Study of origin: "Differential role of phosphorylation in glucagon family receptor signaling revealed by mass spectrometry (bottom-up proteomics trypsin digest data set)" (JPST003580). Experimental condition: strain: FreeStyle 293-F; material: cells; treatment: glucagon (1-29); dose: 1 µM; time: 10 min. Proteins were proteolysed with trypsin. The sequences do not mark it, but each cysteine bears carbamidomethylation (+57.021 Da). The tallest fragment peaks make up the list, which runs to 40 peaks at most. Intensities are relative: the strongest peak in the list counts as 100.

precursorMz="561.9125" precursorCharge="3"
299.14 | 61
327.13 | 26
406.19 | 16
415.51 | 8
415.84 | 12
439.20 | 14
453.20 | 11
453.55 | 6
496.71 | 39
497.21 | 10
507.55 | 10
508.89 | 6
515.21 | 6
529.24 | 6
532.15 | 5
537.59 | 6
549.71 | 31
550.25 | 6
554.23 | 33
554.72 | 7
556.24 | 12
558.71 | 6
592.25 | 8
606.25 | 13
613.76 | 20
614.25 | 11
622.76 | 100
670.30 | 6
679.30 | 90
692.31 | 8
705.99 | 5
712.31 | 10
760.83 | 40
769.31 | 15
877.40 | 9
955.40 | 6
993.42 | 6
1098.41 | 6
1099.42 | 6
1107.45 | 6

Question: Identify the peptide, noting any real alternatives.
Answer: YYLHDDREGEGSDK
Posterior probability: 99%

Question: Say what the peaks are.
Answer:
  299.14 a2
  327.13 b2
  406.19 y4
  439.20 y8++
  453.20 y12+++
  496.71 y9++
  507.55 y13+++
  554.23 y10++
  556.24 p-NH3+++
  592.25 y6
  613.76 y11-H2O++
  614.25 y11-NH3++
  622.76 y11++
  670.30 y12-H2O++
  679.30 y12++
  692.31 b5
  760.83 y13++
  769.31 b13++
  877.40 y8
  1107.45 y10